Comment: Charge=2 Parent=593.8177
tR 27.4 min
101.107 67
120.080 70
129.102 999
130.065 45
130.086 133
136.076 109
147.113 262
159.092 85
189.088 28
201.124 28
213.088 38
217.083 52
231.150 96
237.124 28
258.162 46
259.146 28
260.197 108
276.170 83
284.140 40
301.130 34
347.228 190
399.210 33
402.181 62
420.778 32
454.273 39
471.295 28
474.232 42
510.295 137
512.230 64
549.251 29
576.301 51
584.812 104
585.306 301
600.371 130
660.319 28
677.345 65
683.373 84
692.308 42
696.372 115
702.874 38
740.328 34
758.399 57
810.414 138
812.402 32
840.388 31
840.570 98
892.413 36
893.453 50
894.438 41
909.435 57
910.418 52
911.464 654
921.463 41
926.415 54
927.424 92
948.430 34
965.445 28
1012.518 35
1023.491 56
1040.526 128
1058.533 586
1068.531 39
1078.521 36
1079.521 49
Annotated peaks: [(147.11, "y1 +K"), (260.20, "y2 +L"), (347.23, "y3 +S"), (510.30, "y4 +Y"), (696.37, "y5 +W"), (810.41, "y6 +N"), (911.46, "y7 +T"), (1058.53, "y8 +F"), (276.17, "b2 +KF"), (677.35, "b5 +TNW"), (840.39, "b6 +Y"), (927.42, "b7 +S"), (1040.53, "b8 +L"), (129.10, "y1-H2O"), (130.09, "y1-NH3"), (893.45, "y7-H2O"), (894.44, "y7-NH3"), (258.16, "b2-H2O"), (259.15, "b2-NH3"), (474.23, "b4-NH3"), (660.32, "b5-NH3"), (909.44, "b7-H2O"), (910.42, "b7-NH3"), (1023.49, "b8-NH3"), (101.11, "a1"), (584.81, "precursor-H2O 2+"), (585.31, "precursor-NH3 2+"), (201.12, "internal-SL"), (301.13, "internal-NW"), (402.18, "internal-TNW"), (120.08, "imm. F"), (136.08, "imm. Y"), (159.09, "imm. W")]
Sequence: KFTNWYSLK
Assignment confidence: near certain
Also possible: none
Mods: none
Formula: C58H83N13O14
Calculated monoisotopic mass: 1185.6182 Da
Explained intensity: 77%
Backbone bonds with an ion: 8 of 8
Source protein: RagB/SusD domain-containing protein (Celly_2490, F0RI26)
Location: 380-388
Protein's organism: Cellulophaga lytica
Precursor neutral mass: 1185.621 Da
Order not shown by the fragments: none

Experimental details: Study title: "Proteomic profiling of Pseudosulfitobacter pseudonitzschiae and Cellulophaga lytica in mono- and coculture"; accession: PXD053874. Species in the dataset: Cellulophaga lytica and Pseudosulfitobacter pseudonitzschiae. Cells harvested from RMAR agar plates, lysed in SDS/DTT buffer by sonication, digested using protein aggregation capture on microparticles; nano-LC (nLC1000) Orbitrap Exploris 480 data-dependent MS/MS, label-free quantification with MaxQuant. Sample conditions: material: cells from agar colonies; medium: RMAR agar (1.2% agar). Digestion of the proteins employed trypsin. Recorded with HCD fragmentation (instrument: Orbitrap Exploris 480).